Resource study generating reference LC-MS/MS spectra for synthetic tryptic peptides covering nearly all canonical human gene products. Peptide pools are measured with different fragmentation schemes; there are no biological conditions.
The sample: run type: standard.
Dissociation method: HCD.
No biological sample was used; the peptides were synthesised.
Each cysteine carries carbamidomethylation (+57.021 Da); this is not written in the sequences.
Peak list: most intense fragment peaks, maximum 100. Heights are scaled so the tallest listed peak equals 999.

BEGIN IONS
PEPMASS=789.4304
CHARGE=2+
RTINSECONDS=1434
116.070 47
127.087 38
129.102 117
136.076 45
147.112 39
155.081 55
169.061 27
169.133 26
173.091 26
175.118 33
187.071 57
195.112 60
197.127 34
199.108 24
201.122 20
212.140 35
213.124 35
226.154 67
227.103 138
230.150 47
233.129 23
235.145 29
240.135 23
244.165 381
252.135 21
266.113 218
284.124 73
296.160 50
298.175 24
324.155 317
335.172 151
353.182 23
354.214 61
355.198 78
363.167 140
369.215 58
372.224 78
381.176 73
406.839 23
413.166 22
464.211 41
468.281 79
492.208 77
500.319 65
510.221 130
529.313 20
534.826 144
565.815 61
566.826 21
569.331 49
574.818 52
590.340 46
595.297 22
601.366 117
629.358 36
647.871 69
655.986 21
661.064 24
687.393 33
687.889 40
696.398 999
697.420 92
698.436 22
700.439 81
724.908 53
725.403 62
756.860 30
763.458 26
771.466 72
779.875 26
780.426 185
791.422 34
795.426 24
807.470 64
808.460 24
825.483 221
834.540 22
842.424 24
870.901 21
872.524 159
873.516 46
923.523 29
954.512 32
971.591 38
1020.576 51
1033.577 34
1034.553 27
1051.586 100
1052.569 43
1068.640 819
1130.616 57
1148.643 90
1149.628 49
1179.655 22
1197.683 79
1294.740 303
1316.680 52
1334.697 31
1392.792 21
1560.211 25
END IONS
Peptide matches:
1. EGPPEPVTAVTKQPK 0.99
Modified residues: none
Chemical formula: C70H116N18O23
Share of listed intensity explained: 75%
Measured neutral mass: 1576.846 Da
Residues the ladder does not order: none
Interpreted peaks:
147.112  y1
244.165  y2
372.224  y3
500.319  y4
601.366  y5
700.439  y6
771.466  y7
872.524  y8
971.591  y9
1068.640  y10
534.826  y10++
1197.683  y11
1294.740  y12
647.871  y12++
696.398  y13++
724.908  y14++
187.071  b2
284.124  b3
381.176  b4
510.221  b5
1334.697  b13
129.102  y1-H2O
226.154  y2-H2O
354.214  y3-H2O
355.198  y3-NH3
590.340  y11-H2O++
687.393  y13-H2O++
687.889  y13-NH3++
169.061  b2-H2O
266.113  b3-H2O
363.167  b4-H2O
492.208  b5-H2O
1316.680  b13-H2O
353.182  a4
780.426  precursor-H2O++
127.087  internal GP-CO
155.081  internal GP
169.133  internal PV-CO
173.091  internal TA
195.112  internal PP
197.127  internal PV
199.108  internal PE-CO
201.122  internal VT
212.140  internal TK-H2O
227.103  internal PE
230.150  internal TK
252.135  internal GPP
298.175  internal PVT
324.155  internal PPE
369.215  internal PVTA
468.281  internal PVTAV
569.331  internal PVTAVT
725.403  y14++ isotope